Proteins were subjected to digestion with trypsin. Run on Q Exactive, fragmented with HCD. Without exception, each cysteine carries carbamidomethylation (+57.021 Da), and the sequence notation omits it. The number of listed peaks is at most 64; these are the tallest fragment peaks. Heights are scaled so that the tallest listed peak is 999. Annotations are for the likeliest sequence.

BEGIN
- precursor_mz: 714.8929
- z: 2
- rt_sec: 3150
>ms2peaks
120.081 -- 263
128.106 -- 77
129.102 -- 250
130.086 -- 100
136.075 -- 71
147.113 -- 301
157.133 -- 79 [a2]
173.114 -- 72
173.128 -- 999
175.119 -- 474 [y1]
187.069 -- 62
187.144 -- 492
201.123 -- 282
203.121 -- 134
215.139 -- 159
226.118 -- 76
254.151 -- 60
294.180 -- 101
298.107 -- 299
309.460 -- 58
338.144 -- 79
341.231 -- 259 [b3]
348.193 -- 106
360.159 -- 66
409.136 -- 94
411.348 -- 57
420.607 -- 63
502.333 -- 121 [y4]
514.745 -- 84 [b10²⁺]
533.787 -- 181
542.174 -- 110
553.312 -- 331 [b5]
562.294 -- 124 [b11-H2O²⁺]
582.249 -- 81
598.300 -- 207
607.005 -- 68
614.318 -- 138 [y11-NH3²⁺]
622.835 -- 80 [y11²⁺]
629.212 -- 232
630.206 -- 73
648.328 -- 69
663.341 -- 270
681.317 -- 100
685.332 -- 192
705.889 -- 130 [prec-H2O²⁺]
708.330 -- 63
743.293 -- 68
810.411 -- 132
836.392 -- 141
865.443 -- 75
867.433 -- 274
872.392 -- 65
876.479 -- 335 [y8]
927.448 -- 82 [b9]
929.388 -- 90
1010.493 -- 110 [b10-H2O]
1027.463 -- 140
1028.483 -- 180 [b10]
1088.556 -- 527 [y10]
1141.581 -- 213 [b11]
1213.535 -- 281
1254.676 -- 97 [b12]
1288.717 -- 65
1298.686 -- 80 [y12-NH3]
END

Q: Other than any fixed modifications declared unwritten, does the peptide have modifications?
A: The answer is no.

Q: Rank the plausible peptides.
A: IARPDASSETLIR
Confidence in the match: 99%

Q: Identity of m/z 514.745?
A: The peak at m/z 514.745 comes from b10²⁺, that is, the first 10 residues (IARPDASSET), charge 2+.